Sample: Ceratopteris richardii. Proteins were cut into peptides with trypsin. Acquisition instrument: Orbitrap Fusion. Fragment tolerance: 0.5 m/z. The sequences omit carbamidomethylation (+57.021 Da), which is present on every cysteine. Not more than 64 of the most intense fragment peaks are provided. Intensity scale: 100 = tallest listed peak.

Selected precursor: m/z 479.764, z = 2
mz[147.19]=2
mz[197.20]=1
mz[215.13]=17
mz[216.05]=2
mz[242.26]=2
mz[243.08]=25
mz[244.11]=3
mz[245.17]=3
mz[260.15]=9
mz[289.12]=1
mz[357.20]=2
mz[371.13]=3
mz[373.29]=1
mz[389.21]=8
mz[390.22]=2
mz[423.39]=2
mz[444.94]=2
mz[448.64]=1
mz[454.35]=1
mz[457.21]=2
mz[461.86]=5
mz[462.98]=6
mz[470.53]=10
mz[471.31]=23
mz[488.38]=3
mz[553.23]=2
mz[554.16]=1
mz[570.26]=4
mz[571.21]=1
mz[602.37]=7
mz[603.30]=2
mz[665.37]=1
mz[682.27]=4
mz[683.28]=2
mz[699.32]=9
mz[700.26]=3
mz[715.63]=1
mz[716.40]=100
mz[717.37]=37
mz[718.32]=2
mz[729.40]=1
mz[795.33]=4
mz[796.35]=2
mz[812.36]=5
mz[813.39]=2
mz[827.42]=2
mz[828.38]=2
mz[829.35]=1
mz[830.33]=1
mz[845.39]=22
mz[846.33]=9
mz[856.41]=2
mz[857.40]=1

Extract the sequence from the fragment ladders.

The precursor's neutral mass is 957.513 Da, given m/z 479.764 and charge 2+.

The y ions, taken from the C-terminus, build up from water plus a proton (19.018):
y1 147.19: +128.17 = K/Q
y2 260.15: +112.96 = L/I
y3 389.21: +129.06 = E
y4 488.38: +99.17 = V
y5 602.37: +113.99 = N
y6 716.40: +114.03 = N
y7 845.39: +128.99 = E
Delta mass, final y ion to intact peptide (MH+): 113.13 = L/I

The b series is read from the N-terminus and starts from a proton (1.007):
b2 243.08: +242.07 = perhaps E + L/I, or K/Q + N (order unknown)
b? 570.26: +327.18 = a gap that this step does not resolve
b? 699.32: +129.06 = E
b? 812.36: +113.04 = L/I
Mass difference, last b ion to MH+ minus H2O: 128.15 = K/Q

Peptide: IENNVELK | calculated mass: 957.513 Da. The masses do not tell L from I or K from Q, so that choice is not read from the ladders.

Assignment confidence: 0.99
Identified fragments: 147.19 (y1), 260.15 (y2), 389.21 (y3), 488.38 (y4), 602.37 (y5), 716.40 (y6), 845.39 (y7), 423.39 (y7++), 243.08 (b2), 570.26 (b5), 699.32 (b6), 812.36 (b7), 371.13 (y3-H2O), 827.42 (y7-H2O), 553.23 (b5-NH3), 682.27 (b6-NH3), 795.33 (b7-NH3), 215.13 (a2), 470.53 (precursor-H2O++), 390.22 (y3 13C), 554.16 (b5-NH3 13C), 571.21 (b5 13C), 603.30 (y5 13C), 683.28 (b6-NH3 13C), 700.26 (b6 13C), 717.37 (y6 13C), 796.35 (b7-NH3 13C), 813.39 (b7 13C), 846.33 (y7 13C)